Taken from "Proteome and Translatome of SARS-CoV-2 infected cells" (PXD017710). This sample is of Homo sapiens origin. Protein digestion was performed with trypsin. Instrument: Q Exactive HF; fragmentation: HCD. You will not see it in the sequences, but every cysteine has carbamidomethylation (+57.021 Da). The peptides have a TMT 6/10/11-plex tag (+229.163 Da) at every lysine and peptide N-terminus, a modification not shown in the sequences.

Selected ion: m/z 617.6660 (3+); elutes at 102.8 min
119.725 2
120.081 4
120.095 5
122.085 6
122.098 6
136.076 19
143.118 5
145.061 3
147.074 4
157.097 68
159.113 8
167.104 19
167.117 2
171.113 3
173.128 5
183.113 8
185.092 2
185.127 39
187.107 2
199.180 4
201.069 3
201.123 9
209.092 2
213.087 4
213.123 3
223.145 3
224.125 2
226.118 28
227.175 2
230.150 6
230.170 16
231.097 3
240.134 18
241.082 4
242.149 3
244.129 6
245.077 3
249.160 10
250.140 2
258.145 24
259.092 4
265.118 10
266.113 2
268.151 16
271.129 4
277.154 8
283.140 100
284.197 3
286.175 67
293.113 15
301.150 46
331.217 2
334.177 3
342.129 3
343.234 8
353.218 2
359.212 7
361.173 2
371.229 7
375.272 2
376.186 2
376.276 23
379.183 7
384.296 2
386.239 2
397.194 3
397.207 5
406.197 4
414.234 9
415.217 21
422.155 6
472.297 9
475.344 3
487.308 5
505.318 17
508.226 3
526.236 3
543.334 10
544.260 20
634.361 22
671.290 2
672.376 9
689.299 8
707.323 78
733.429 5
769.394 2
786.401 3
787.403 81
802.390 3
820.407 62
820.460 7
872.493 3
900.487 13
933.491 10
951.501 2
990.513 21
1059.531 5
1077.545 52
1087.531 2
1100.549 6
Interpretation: ELAEDIMSVEEK
Estimated probability: 0.99
Not ruled out: none close
Modified residues: only the fixed ones
Elemental formula: C74[13C]8H137N15[15N]2O28S
Monoisotopic mass: 1849.9749 Da
Share of listed intensity explained: 20%
Bond coverage: 11 of 11
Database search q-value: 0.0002
From protein: Tetratricopeptide repeat protein 19, mitochondrial (TTC19, Q6DKK2)
Position in protein: 218-229
Taxon: Homo sapiens
Residues the ladder does not order: none
Peak labels: cleaved tag = 230.170, a1+ = 331.217, b1+ = 359.212, y1+ = 376.276, b2+ = 472.297, y2-H2O+ = 487.308, y2+ = 505.318, b3+ = 543.334, y3+ = 634.361, b4+ = 672.376, y4+ = 733.429, b5-H2O+ = 769.394, b5+ = 787.403, y5+ = 820.460, a6+ = 872.493, b6+ = 900.487, y6-H2O+ = 933.491, y6+ = 951.501, b8-H2O+ = 1100.549